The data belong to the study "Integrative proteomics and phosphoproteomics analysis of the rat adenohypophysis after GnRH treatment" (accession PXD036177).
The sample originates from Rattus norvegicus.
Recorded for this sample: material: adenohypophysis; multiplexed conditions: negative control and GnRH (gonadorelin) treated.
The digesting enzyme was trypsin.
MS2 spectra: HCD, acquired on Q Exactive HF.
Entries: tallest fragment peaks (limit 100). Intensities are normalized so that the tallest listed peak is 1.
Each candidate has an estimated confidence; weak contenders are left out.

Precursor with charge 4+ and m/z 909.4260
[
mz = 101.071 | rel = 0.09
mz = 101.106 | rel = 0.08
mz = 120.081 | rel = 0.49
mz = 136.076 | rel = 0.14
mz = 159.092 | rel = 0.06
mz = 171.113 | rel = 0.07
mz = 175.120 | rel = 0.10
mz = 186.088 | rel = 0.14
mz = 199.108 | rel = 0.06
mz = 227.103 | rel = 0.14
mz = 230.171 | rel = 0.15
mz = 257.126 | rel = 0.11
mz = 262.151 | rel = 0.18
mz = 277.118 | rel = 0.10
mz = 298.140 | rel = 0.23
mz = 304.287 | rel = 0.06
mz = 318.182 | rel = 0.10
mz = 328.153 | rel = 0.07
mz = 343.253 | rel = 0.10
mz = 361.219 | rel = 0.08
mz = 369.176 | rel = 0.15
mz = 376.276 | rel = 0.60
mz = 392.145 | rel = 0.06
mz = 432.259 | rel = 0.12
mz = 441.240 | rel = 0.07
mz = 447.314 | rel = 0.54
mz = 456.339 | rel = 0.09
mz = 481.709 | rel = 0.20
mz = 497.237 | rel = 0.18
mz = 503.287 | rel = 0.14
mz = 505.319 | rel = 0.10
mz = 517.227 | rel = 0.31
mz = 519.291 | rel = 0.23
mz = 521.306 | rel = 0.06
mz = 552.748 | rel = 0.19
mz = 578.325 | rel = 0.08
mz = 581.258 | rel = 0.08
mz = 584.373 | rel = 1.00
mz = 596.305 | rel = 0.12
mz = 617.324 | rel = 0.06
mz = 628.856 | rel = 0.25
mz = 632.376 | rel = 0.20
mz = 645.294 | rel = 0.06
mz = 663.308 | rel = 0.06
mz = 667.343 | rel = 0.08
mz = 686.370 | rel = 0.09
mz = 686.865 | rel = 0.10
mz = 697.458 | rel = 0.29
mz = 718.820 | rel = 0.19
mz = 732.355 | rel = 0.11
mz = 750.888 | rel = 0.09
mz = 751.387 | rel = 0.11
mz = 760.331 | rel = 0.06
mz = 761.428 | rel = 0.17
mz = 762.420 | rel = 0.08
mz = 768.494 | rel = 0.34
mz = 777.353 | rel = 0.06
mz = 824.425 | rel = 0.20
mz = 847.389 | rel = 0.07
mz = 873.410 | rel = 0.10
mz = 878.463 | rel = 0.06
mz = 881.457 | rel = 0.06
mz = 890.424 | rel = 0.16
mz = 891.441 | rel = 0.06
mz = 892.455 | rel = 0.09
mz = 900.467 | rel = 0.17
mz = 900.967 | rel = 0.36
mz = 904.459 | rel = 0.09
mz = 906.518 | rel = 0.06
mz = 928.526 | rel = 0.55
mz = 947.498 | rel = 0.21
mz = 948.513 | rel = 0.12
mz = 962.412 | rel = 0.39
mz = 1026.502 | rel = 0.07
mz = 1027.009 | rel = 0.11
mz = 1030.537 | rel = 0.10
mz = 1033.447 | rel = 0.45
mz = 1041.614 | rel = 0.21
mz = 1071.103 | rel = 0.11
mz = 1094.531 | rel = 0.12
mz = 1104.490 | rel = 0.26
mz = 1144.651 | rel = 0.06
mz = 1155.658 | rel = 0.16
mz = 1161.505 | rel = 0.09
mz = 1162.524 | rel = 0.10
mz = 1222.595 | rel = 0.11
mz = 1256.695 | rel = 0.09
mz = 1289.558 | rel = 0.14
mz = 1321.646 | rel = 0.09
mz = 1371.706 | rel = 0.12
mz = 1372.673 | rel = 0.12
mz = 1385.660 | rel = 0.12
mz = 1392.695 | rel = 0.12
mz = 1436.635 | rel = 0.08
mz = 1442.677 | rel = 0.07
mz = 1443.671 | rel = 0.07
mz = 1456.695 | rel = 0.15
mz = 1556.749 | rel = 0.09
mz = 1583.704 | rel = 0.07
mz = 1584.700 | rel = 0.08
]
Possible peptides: {"[TMT6plex]-LC[Carbamidomethyl]GGDDDAAGQFFPEAAQVAYQM[Oxidation]WELSAVSR": "99%"}
Mods: a TMT 6/10/11-plex tag on the N-terminus, carbamidomethylation on C2 and oxidation on M23
Molecular formula: C156[13C]4H237N40[15N]O52S2
Calculated mass: 3633.6707 Da
Bond coverage: 24 of 30
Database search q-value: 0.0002
Observed mass: 3633.675 Da
Matched peaks: y1 175.120, y2 262.151, y3 361.219, y4 432.259, y5 519.291, y6 632.376, y7 761.428, y8 947.498, y9 1094.531, y10 1222.595, y11 1385.660, y12 1456.695, y18(2+) 1026.502, b1 343.253, b2 503.287, b4 617.324, b5 732.355, b6 847.389, b7 962.412, b8 1033.447, b9 1104.490, b10 1161.505, b11 1289.558, b12 1436.635, b13 1583.704, y9-CH4SO 1030.537, y12-CH4SO 1392.695, y16-H2O(2+) 904.459, y26-NH3(2+) 1443.671, int AGQ 257.126, int PEA 298.140, int PEAA 369.176, int PEAAQ 497.237, int PEAAQV 596.305, immonium Q 101.071, immonium F 120.081, immonium Y 136.076, immonium W 159.092, whole tag 230.171, y18(2+) isotope 1027.009, b13 isotope 1584.700